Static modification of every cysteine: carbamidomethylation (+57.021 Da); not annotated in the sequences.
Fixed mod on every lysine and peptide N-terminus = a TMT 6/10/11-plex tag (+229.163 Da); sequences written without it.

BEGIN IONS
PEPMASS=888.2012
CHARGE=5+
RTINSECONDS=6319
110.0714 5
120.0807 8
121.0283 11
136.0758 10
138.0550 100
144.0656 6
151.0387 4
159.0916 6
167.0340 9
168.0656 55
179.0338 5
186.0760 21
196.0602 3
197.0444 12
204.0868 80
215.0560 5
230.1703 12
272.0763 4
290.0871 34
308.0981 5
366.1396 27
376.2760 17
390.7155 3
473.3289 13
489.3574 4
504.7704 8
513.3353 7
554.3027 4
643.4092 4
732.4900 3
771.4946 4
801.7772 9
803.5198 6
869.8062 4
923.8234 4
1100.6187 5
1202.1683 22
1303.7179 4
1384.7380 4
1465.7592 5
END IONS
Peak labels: -
Likeliest peptide: unassigned
Neutral mass: 4435.970 Da

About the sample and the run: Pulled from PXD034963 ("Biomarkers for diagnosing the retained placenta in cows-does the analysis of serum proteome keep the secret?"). The biological material was derived from Bos taurus. Conditions of this sample: material: serum; time: 12-24 h after calving; mixed groups: retained placenta and physiologic puerperium samples plus pooled internal standard. The enzyme used for digestion was trypsin. The experiment used Q Exactive as its mass spectrometer.